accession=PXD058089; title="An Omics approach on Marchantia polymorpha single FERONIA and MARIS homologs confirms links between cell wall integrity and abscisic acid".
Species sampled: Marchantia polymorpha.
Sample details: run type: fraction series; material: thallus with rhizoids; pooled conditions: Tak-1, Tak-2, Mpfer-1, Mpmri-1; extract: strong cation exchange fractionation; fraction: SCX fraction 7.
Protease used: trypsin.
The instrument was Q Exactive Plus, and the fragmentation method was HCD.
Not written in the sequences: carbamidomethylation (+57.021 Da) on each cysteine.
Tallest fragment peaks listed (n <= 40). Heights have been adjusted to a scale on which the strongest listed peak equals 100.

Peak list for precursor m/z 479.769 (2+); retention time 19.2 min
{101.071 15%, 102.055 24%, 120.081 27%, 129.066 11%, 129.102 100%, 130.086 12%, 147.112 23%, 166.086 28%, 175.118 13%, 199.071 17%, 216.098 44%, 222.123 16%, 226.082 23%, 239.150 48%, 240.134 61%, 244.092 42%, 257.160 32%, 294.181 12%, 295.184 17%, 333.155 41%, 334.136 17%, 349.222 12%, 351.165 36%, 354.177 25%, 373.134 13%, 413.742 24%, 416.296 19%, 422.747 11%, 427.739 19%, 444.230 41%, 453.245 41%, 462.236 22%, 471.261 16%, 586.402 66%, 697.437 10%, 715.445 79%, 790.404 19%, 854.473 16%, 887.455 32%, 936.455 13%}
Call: NEEGILRK
Confidence: 99%
Modified residues: none
Share of listed intensity explained: 44%
Backbone bonds with an ion: 5 of 7
Protein: Sucrose synthase (MARPO_0122s0057, A0A2R6W9W3)
Position in protein: 366-373
Ions assigned:
- y1-18, 129.102
- y6, 715.445
- y5, 586.402
- a2, 216.098
- b2, 244.092
- E immonium, 102.055
- y7-18^2, 413.742
- y1, 147.112
- b2-18, 226.082
- y3, 416.296
- b3, 373.134
- y6-18^2, 349.222
- y1-17, 130.086
- y7^2, 422.747
- y6-18, 697.437
Another precursor seems to contribute: PGAQVVPGGGGGKTEK (3+), giving b4 354.177, b5 453.245, y9 790.404, y10 887.455